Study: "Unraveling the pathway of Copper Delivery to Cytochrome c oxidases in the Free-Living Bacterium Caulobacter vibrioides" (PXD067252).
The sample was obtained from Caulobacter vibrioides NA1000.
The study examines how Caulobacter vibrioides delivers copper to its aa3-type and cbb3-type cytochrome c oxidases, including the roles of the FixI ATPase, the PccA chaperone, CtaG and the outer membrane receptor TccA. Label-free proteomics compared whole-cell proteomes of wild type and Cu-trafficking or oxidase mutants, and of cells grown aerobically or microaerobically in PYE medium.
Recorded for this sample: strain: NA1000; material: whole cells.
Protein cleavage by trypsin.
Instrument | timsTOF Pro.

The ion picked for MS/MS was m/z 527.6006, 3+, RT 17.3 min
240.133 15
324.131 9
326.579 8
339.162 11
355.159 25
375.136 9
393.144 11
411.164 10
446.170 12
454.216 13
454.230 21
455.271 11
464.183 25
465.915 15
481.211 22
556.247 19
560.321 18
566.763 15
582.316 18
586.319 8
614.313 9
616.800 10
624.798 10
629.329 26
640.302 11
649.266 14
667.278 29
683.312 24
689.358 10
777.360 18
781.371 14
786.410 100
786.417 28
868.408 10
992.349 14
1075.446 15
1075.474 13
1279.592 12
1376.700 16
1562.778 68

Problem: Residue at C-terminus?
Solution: That is lysine (K).

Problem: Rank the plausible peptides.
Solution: EGHSAGQKPEGAVWK - firm

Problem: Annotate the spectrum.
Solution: 324.131 b3, 355.159 int(PEGA), 393.144 b4-H2O, 411.164 b4, 454.230 int(PEGAV), 464.183 b5-H2O, 560.321 y5, 566.763 b12-NH3++, 624.798 b13++, 629.329 y12++, 649.266 b7-H2O, 667.278 b7, 689.358 y6, 777.360 b8-H2O, 786.417 y7, 1376.700 y13-H2O

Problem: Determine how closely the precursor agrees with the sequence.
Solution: Theory gives m/z 527.5987; the error is then +3.6 ppm.

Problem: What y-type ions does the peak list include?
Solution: y5, y6, y7 and y12.

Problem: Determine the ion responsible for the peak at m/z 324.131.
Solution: m/z 324.131 is b3: the first 3 residues (EGH), charge 1+.